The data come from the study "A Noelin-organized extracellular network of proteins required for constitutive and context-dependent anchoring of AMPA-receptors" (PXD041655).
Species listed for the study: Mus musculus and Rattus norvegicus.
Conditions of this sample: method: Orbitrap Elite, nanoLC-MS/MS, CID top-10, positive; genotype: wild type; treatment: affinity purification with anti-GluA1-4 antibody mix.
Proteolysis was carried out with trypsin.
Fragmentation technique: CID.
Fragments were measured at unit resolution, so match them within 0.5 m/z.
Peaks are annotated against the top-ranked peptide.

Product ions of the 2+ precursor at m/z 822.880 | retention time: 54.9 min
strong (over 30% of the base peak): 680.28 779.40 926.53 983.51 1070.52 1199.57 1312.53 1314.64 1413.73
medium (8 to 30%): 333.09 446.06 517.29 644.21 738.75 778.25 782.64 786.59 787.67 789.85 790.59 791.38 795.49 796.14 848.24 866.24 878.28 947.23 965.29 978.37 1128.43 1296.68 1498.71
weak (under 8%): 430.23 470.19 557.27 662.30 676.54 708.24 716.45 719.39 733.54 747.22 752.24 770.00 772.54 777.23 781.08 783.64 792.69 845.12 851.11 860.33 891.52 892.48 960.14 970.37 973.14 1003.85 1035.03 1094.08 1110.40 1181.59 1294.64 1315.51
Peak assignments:
y3 +GEK: 333.09
y5 +AI: 517.29
y6 +Y: 680.28
y7 +V: 779.40
y8 +F: 926.53
y9 +G: 983.51
y10 +S: 1070.52
y11 +E: 1199.57
y12 +D: 1314.64
y13 +V: 1413.73
b4: 446.06
b8: 866.24
b9 +V: 965.29
b10 +Y: 1128.43
b12 +AI: 1312.53
b14 +GE: 1498.71
b5-H2O: 557.27
b6-H2O: 644.21
b8-H2O: 848.24
b10-H2O: 1110.40
b12-H2O: 1294.64
y12 isotope: 1315.51
Assignment: GC[+71.0371]VDESGFVYAIGEK (prob. 75%)
Measured neutral mass: 1643.745 Da